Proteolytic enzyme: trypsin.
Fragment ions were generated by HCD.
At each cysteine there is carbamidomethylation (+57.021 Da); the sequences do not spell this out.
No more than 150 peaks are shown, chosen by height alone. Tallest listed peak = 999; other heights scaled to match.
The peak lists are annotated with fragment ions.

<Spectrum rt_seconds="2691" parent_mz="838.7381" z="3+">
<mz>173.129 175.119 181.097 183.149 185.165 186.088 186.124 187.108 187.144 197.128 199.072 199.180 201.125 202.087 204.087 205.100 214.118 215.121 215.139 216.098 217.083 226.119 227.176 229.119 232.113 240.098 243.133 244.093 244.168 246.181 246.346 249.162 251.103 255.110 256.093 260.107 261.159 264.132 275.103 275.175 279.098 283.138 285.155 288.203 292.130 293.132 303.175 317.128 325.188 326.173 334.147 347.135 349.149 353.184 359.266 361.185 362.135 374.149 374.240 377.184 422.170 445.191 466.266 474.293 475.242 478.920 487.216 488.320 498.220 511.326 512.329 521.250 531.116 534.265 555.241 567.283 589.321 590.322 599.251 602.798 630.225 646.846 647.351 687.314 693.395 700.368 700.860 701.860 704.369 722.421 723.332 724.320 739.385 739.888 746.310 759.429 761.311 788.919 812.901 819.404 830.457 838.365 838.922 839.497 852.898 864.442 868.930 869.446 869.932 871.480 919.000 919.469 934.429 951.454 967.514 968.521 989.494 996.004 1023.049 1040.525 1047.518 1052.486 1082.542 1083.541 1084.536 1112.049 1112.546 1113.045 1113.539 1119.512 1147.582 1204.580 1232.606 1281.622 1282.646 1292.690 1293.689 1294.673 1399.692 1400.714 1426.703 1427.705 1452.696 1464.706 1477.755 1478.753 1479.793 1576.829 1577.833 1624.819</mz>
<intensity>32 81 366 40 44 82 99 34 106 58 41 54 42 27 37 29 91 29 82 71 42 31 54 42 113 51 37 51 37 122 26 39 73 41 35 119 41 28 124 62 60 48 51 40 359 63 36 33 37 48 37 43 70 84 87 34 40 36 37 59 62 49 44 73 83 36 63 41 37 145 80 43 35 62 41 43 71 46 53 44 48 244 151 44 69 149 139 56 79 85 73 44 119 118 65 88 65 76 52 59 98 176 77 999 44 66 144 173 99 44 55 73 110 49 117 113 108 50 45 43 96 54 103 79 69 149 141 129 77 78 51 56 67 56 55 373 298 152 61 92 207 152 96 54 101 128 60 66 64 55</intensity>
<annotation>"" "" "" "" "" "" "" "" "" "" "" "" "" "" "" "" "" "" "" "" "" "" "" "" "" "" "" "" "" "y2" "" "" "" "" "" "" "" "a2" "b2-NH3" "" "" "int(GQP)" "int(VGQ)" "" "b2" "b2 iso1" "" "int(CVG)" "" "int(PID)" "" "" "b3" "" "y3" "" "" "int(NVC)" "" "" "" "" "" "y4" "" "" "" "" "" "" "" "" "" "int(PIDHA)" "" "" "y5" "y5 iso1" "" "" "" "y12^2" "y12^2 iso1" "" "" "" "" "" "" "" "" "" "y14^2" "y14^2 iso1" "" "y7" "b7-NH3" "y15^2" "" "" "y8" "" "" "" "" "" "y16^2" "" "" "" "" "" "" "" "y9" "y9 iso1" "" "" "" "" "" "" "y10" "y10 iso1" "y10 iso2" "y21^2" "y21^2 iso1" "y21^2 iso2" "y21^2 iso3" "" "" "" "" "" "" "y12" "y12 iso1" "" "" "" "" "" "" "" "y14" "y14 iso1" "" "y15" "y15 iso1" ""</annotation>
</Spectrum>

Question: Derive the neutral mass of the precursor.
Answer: In daltons, 2513.192, from (m/z − 1.00728) × 3.

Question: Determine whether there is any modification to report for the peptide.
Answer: No, there is none to report.

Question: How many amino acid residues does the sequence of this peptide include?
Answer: Residues: 23.

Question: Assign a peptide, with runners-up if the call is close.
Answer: YQGSENVCVGQPIDHAAVDDIVK
Confidence: 99%
Runners-up: none

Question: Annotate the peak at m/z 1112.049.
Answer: At m/z 1112.049 the ion is y21^2, which denotes the last 21 residues (GSENVCVGQPIDHAAVDDIVK), charge 2+.

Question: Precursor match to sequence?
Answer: We calculate m/z 838.7358, so the error is +2.7 ppm.

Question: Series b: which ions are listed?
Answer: b2 and b3.

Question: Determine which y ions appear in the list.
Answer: y2, y3, y4, y5, y7, y8, y9, y10, y12, y14, y15, y16 and y21.